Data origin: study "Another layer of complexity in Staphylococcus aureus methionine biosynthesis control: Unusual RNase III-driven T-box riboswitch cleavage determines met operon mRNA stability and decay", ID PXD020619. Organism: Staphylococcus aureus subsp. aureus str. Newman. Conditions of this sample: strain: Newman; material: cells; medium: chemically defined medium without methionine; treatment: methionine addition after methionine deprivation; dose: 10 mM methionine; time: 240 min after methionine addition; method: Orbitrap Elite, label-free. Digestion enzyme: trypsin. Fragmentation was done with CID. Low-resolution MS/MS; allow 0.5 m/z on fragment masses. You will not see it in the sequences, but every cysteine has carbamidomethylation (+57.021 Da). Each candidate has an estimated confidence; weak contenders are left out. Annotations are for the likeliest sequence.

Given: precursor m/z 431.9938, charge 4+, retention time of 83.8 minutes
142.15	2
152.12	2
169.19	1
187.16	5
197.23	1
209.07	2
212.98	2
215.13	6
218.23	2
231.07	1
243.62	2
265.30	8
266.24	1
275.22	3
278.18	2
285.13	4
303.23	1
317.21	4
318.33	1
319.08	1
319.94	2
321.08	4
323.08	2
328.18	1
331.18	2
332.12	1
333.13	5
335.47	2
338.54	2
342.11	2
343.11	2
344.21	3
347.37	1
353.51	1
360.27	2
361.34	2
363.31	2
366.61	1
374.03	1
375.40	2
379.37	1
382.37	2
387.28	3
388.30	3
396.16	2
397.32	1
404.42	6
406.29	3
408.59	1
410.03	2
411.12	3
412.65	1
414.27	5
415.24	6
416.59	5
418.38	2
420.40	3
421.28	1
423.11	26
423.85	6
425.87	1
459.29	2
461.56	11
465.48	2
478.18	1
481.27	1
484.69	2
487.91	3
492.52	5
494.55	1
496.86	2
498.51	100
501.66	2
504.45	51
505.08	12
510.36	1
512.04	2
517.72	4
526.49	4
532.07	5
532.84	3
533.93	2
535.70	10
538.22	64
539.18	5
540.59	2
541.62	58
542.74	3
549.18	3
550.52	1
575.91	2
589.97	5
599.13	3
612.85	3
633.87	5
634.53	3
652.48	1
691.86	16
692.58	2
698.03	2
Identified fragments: 265.30 = y4++ | 498.51 = y8++ | 423.11 = y11+++ | 691.86 = y12++ | 461.56 = y12+++ | 504.45 = y13+++ | 538.22 = y14+++ | 215.13 = b2 | 344.21 = b3 | 541.62 = b10++ | 187.16 = a2
Candidates, best first:
  LTEDGLTHTLDIIKR (prob. 0.99)
Modifications: none; Monoisotopic mass: 1723.9468 Da; Mass error: -0.4 ppm; Explained intensity: 60%; Backbone bonds with an ion: 7 of 14; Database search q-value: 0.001; From protein: Manganese transport regulator (feoA, A0A0H3K6K5); Location: 62-76; Measured neutral mass: 1723.946 Da; Order not shown by the fragments: G5-T7, H8-L10, I12-R15